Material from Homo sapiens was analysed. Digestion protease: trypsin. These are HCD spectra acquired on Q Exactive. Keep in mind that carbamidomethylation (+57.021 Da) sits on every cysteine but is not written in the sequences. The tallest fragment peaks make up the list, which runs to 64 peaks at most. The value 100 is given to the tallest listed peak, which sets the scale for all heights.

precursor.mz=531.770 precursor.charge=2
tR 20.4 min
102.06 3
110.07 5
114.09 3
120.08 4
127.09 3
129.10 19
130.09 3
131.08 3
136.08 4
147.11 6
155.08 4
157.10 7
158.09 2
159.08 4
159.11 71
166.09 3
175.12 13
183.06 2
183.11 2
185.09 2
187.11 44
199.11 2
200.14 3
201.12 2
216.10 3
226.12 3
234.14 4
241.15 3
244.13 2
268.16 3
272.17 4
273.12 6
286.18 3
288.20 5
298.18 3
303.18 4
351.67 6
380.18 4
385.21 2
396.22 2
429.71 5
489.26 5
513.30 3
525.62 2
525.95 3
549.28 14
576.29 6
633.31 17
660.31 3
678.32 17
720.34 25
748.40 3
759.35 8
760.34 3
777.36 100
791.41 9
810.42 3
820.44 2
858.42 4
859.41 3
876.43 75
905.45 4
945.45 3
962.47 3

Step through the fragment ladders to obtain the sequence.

Neutral mass 1061.525 Da (precursor m/z 531.770, 2+).

y series read C-terminus first; origin at water plus a proton (19.018):
y1 175.12: +156.10 = R
y2 303.18: +128.06 = Q
y3 489.26: +186.08 = W
y4 576.29: +87.03 = S
y5 633.31: +57.02 = G
y6 720.34: +87.03 = S
y7 777.36: +57.02 = G
y8 876.43: +99.07 = V
From the final y ion to the whole peptide (MH+): 186.10 = a gap consistent with S + V

We read the b series from the N-terminus, starting from a proton (1.007):
b2 187.11: +186.10 = a gap consistent with S + V
b3 286.18: +99.07 = V

Partial sequence: <gap 186.10>VGSGSWQR.

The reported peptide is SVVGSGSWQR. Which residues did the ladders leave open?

186.10 Da is SV, whose residues add up to 186.100.
The peptide's calculated mass is 1061.525 Da.

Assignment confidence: 99%
Explained peaks:
129.10	internal-VG-CO
157.10	internal-VG
158.09	y1-NH3
159.11	a2
175.12	y1
187.11	b2
226.12	internal-VGS-H2O
244.13	internal-VGS
268.16	b3-H2O
286.18	b3
303.18	y2
351.67	y6-H2O++
380.18	y7-H2O++
429.71	y8-H2O++
489.26	y3
576.29	y4
633.31	y5
720.34	y6
759.35	y7-H2O
777.36	y7
858.42	y8-H2O
859.41	y8-NH3
876.43	y8